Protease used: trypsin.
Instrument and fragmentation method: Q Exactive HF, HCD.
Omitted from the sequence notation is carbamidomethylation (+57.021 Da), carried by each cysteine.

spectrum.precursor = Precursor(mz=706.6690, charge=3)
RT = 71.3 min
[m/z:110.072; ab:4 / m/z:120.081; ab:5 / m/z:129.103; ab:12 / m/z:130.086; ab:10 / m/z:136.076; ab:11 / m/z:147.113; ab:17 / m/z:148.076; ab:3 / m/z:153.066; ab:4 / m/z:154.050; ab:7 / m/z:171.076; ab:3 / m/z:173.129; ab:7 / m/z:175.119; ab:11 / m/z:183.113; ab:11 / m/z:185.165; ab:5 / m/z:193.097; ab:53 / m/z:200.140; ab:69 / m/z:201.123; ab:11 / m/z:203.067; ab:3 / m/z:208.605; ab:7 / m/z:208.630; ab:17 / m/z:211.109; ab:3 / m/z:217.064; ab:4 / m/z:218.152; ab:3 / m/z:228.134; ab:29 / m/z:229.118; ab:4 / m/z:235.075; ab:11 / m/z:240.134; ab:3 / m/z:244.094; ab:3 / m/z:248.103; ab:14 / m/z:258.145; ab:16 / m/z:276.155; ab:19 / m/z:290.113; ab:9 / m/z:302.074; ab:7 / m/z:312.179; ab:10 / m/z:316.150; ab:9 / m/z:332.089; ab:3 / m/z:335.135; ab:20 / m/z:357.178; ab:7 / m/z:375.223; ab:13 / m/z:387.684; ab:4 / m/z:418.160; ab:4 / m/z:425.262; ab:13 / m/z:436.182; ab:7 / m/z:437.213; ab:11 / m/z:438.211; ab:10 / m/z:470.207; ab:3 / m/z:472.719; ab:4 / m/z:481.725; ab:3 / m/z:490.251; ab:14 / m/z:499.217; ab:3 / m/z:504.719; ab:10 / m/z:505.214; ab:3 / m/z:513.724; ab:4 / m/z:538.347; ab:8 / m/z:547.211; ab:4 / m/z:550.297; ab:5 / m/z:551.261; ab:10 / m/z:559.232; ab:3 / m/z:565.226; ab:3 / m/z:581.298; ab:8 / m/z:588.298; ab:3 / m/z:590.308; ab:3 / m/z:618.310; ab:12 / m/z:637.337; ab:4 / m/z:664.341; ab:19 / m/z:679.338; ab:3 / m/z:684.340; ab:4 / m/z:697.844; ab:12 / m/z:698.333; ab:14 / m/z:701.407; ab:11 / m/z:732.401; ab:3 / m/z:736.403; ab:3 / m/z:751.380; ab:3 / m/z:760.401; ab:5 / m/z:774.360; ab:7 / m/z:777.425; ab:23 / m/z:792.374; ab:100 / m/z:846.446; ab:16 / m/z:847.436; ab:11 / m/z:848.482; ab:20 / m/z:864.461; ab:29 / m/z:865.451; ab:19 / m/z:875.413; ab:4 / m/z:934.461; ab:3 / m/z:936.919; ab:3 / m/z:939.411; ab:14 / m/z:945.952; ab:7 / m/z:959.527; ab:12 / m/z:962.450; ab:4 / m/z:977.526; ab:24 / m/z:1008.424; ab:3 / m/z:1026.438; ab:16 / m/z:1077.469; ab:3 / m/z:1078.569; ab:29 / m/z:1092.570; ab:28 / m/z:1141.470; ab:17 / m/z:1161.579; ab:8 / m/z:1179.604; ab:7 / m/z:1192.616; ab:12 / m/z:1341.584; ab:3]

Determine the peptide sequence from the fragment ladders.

From precursor m/z 706.6690 and charge 3+, the neutral mass comes to 2116.985 Da.

Start at 19.018 (water plus a proton) and follow the y series from the C-terminus:
y1 147.113: +128.095 = K
y2 276.155: +129.042 = E
y3 375.223: +99.068 = V
y4 490.251: +115.028 = D
y5 618.310: +128.059 = Q
y7 792.374: +174.064 = a mass that would fit S + S
y8 939.411: +147.037 = M(+15.99)
y9 1026.438: +87.027 = S
y10 1141.470: +115.032 = D
y12 1341.584: +200.114 = a gap that may be L/I + S, or T + V (this step gives no order)
Intact peptide (MH+) less the final y ion: 776.41 = a gap of unknown composition

Series: b; read from: N-terminus; start: a proton (1.007):
b2 228.134: +227.127 = a gap that may be A + R, or L/I + N, or Q + V (this step gives no order)
b3 357.178: +129.044 = E
b5 551.261: +194.083 = a gap that may be G + H (this step gives no order)
b6 664.341: +113.080 = L/I
b7 777.425: +113.084 = L/I
b8 864.461: +87.036 = S
b10 1092.570: +228.109 = a gap that may be D + L/I, or E + V, or M + P (this step gives no order)
b11 1179.604: +87.034 = S

From b 864.461, y 1141.470 and the neutral mass: 113.07 = L/I

The steps fix <227.127>E<194.083>LLSLDSM[Oxidation]<174.064>QDVEK, where a mass stands for residues that they leave open. Read L as L or I.

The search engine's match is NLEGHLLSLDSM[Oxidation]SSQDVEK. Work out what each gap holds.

227.127: NL, 227.127 by calculation
194.083: GH, 194.080 by calculation
174.064: SS, 174.064 by calculation
Calculated mass 2116.995 Da; observed 2116.985 Da.

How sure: 99%
Peak labels: 147.113 y(1); 276.155 y(2); 375.223 y(3); 490.251 y(4); 618.310 y(5); 792.374 y(7); 939.411 y(8); 470.207 y(8)^2; 1026.438 y(9); 513.724 y(9)^2; 1141.470 y(10); 1341.584 y(12); 945.952 y(17)^2; 228.134 b(2); 357.178 b(3); 551.261 b(5); 664.341 b(6); 777.425 b(7); 864.461 b(8); 1092.570 b(10); 1179.604 b(11); 590.308 b(11)^2; 129.103 y(1)-H2O; 130.086 y(1)-NH3; 258.145 y(2)-H2O; 774.360 y(7)-H2O; 387.684 y(7)-H2O^2; 875.413 y(8)-CH4SO; 438.211 y(8)-CH4SO^2; 1008.424 y(9)-H2O; 481.725 y(9)-CH4SO^2; 504.719 y(9)-H2O^2; 505.214 y(9)-NH3^2; 1077.469 y(10)-CH4SO; 211.109 b(2)-NH3; 760.401 b(7)-NH3; 846.446 b(8)-H2O; 847.436 b(8)-NH3; 959.527 b(9)-H2O; 1161.579 b(11)-H2O; 581.298 b(11)-H2O^2; 698.333 b(13)-H2O^2; 200.140 a(2); 173.129 internal LS-CO; 183.113 internal LS-H2O; 201.123 internal LS; 203.067 internal DS; 217.064 internal SM[Oxidation]-H2O; 229.118 internal LD; 235.075 internal SM[Oxidation]; 244.094 internal QD; 316.150 internal SLD; 418.160 internal SSQD; 437.213 internal LEGH; 110.072 Imm-H